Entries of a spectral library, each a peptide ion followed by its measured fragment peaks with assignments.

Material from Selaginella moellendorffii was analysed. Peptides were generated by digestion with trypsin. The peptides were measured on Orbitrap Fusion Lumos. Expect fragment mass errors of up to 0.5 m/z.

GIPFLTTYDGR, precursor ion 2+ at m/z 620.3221
249.27   1%
277.18   4%
278.24   1%
376.27   3%
377.33   1%
481.50   2%
510.37   2% <y(4)>
526.67   3%
528.45   4% <b(5)>
535.56   100% <y(9)^2>
575.51   1%
602.58   4%
607.98   2%
610.64   2%
611.53   6%
712.51   6%
713.58   1%
730.59   1% <b(7)>
743.77   1%
793.65   2%
825.58   2%
862.74   12%
863.72   12%
864.70   4%
961.80   3%
962.78   3%
963.80   2%
972.73   1%
993.73   1%
994.73   1%
1069.76   4% <y(9)>
1070.77   2% <y(9) 13C>
Estimated probability: 99%

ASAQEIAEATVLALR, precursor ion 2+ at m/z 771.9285
288.39   8% <y(2)>
359.35   21% <y(3)>
472.46   40% <y(4)>
571.59   23% <y(5)>
582.43   10% <b(6)-H2O>
600.40   23% <b(6)>
640.83   85%
641.54   82%
642.51   10%
653.50   10% <b(7)-H2O>
671.49   21% <b(7)>
672.59   45% <y(6)>
673.54   11% <y(6) 13C>
743.71   43% <y(7)>
744.68   15% <y(7) 13C>
754.26   23%
763.19   20% <precursor-H2O^2>
800.54   16% <b(8)>
871.65   27% <b(9)>
872.72   64% <y(8)>
873.77   24% <y(8) 13C>
943.76   100% <y(9)>
944.80   31% <y(9) 13C>
954.73   17% <b(10)-H2O>
972.68   13% <b(10)>
973.82   9% <b(10) 13C>
1015.39   9%
1016.24   9%
1053.75   41% <b(11)-H2O>
1054.65   14%
1056.83   42% <y(10)>
1057.90   21% <y(10) 13C>
1071.75   12% <b(11)>
1166.89   12% <b(12)-H2O>
1184.95   21% <b(12)>
1185.98   25% <y(11)>
1187.03   9% <y(11) 13C>
1255.94   18% <b(13)>
1280.91   20%
1281.96   14%
Estimated probability: 99%